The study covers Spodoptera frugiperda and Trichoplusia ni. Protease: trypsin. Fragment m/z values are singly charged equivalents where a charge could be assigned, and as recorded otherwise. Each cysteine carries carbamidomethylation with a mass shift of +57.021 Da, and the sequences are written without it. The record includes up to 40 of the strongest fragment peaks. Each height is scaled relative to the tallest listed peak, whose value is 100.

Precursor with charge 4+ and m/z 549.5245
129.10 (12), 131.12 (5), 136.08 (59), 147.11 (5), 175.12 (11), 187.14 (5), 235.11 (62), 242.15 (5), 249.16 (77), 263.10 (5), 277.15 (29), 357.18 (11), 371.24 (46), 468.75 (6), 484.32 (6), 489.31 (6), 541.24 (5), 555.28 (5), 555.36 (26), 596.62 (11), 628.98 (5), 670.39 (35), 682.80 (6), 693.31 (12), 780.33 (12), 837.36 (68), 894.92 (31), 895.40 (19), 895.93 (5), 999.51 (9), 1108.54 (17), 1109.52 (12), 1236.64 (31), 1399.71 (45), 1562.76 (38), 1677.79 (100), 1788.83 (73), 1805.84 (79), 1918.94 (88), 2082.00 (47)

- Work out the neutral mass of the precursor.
  Neutral mass = 4 × (m/z − 1.00728) = 2194.069 Da.

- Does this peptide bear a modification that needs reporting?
  None to report.

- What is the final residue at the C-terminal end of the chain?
  The residue is arginine (R).

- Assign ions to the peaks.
  136.08: imm Y | 175.12: y1 | 242.15: internal-LQ | 249.16: a2 | 277.15: b2 | 357.18: internal-LQD | 371.24: y3 | 468.75: y8^2+ | 484.32: y4 | 555.36: y5 | 670.39: y6 | 894.92: y15-17^2+ | 1108.54: y10 | 1236.64: y11 | 1399.71: y12 | 1562.76: y13 | 1677.79: y14 | 1788.83: y15-17 | 1805.84: y15 | 1918.94: y16 | 2082.00: y17

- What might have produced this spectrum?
  IYLQDYYKGDEHDAIPVR
Confidence: near certain
Alternative assignments: none in contention

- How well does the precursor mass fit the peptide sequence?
  Expected m/z 549.5246; deviation -0.3 ppm.

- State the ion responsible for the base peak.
  For m/z 1677.79, the assignment is y14: the last 14 residues (DYYKGDEHDAIPVR), charge 1+.

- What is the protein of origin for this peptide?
  General transcription factor IIE subunit 1 (SFRICE_003776, A0A2H1W1S3, Spodoptera frugiperda), residues 404 to 421; it is shared, with other genes numbering 2.